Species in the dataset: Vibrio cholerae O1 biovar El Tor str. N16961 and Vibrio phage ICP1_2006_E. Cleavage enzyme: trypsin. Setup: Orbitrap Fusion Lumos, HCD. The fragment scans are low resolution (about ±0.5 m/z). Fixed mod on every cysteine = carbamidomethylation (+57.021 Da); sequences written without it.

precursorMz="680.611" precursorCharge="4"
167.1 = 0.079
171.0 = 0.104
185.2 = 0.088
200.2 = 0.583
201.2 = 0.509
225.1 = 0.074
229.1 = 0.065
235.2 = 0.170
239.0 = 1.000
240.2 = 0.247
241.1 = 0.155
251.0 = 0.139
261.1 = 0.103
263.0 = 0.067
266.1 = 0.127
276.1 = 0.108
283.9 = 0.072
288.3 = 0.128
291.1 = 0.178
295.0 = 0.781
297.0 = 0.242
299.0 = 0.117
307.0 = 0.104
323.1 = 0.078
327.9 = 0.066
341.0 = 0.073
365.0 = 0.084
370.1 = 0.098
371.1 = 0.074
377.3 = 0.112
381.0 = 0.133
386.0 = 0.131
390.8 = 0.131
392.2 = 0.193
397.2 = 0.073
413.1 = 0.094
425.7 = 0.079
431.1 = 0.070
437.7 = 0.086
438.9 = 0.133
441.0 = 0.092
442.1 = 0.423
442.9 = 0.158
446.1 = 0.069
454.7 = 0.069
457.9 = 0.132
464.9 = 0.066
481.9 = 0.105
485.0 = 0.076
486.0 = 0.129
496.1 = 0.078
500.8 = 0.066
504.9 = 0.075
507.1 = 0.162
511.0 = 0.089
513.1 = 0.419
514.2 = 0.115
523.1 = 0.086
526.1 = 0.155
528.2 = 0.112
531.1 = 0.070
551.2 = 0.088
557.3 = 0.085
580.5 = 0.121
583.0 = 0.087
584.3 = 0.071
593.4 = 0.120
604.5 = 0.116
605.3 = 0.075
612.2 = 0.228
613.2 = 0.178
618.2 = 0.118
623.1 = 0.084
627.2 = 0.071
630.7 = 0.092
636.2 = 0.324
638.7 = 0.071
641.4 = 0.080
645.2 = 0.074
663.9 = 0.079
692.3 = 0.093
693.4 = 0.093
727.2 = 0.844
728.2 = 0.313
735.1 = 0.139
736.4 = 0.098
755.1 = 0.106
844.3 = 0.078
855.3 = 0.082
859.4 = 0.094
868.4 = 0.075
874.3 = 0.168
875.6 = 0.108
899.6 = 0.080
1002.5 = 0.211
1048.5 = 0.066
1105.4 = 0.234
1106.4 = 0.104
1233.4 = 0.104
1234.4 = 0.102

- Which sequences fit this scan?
  RLGDAVDFQVFTHKGVTLVEDTSGK
Match confidence: 99%

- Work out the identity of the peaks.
  b7 (727.2) | b4 (442.1) | b5 (513.1) | y6 (636.2) | b7 isotope (728.2) | y11 (1105.4) | b6 (612.2) | b9 (1002.5) | y4 (392.2) | y3 (291.1) | b8 (874.3) | y5 (507.1) | a3 (299.0) | b5 isotope (514.2) | y11 isotope (1106.4) | y14^2+ or y20^3+ (736.4) | y16^2+ (859.4) | b10^2+ (551.2) | b8^2+ (437.7) | y10 (1048.5)

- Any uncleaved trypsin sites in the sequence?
  2 left uncut: after R1 and K14.

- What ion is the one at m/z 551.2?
  The peak at m/z 551.2 is assigned to b10^2+, which represents the first 10 residues (RLGDAVDFQV), charge 2+.

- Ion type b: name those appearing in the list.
  b4, b5, b6, b7, b8, b9 and b10.

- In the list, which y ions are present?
  y3, y4, y5, y6, y10, y11 and y16.